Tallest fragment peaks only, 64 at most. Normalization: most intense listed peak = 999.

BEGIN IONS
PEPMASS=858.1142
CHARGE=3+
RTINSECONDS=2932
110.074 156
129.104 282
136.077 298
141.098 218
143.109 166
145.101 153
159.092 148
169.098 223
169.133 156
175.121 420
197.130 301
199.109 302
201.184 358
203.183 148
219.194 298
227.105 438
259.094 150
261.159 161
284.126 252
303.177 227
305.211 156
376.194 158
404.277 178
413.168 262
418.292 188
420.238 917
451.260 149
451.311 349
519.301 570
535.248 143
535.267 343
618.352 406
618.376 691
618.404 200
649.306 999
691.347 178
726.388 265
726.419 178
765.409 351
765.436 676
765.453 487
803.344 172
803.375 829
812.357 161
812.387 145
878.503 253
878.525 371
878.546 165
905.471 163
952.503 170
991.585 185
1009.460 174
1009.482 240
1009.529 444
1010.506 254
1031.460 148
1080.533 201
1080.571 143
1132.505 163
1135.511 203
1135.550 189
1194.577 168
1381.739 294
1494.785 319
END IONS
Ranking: {"[iTRAQ8plex]-DVVFLIDGSQNAGPEFQYIR": 0.99}
Modifications: an iTRAQ 8-plex tag on the N-terminus; Chemical formula: C110[13C]7H178N29[15N]O35; Calculated mass: 2571.3276 Da; Matched intensity: 29%; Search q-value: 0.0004; Protein: Collagen type VI alpha 3 chain (COL6A3, A0ABI7X184); Position in protein: 1027-1046
Ion assignments: y1 +R at 175.121; y3 +YI at 451.260; y5 +FQ at 726.388; y7 +PE at 952.503; y8 +G at 1009.529; y9 +A at 1080.533; y10 +N at 1194.577; b1 +[iTRAQ8plex]-D at 420.238; b2 +V at 519.301; b3 +V at 618.376; b4 +F at 765.453; b5 +L at 878.525; immonium Y at 136.077; whole tag at 305.211

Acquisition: Sample source (organism): Felis catus. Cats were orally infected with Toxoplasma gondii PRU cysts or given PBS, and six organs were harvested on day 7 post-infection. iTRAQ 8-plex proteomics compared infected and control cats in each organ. Experimental condition: time: 7 days post-infection. Digestion: trypsin. Analysis was carried out on TripleTOF 5600.